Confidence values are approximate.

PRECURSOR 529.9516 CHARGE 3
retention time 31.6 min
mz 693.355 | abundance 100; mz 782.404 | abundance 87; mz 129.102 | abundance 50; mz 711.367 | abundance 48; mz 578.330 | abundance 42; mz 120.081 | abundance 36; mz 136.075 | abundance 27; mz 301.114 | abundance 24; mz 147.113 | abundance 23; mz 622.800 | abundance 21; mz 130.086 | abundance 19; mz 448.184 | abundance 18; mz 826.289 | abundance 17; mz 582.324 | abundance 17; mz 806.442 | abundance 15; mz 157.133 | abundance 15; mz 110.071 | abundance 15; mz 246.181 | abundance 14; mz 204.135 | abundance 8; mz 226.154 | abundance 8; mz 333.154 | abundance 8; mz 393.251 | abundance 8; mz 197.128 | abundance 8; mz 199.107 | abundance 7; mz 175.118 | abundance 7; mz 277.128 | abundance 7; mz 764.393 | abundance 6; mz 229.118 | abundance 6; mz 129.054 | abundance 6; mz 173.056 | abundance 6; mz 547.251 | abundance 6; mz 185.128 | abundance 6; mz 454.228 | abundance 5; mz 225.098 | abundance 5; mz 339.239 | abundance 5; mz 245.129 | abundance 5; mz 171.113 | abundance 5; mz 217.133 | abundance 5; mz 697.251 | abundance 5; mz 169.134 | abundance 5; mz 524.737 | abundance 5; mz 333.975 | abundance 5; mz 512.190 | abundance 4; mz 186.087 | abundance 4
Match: KPLAGDEAIDGQFVK
Certainty: 0.99
Calculated monoisotopic mass: 1586.8304 Da
Explained intensity: 78%
Bond coverage: 10 of 14
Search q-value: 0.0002
Organism: Saccharomyces cerevisiae
Peak annotations: {"693.355": "y6", "782.404": "b8", "129.102": "y1-H2O", "711.367": "b7", "578.330": "y5", "120.081": "imm F", "301.114": "int DGQ", "147.113": "y1", "130.086": "y1-NH3", "448.184": "int DGQF", "582.324": "b6", "806.442": "y7", "157.133": "int LA-CO", "246.181": "y2", "226.154": "b2", "333.154": "int GQF", "393.251": "y3", "197.128": "y3++", "764.393": "b8-H2O", "229.118": "int ID", "173.056": "int GD", "185.128": "int LA", "454.228": "int PLAGD", "339.239": "b3", "186.087": "int GQ"}

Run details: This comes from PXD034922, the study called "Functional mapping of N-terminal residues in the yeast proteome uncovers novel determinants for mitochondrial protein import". Sample source (organism): Saccharomyces cerevisiae. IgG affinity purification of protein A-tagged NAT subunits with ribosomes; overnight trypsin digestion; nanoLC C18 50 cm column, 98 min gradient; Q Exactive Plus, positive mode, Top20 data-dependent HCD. Recorded for this sample: strain: BY4741; material: cells; genotype: ARD1-protein A tagged; treatment: bait Ard1p (NatA); extract: IgG affinity purification of translating ribosomes (sel-TRAP). Peptides were generated by digestion with trypsin. Fragmented using HCD.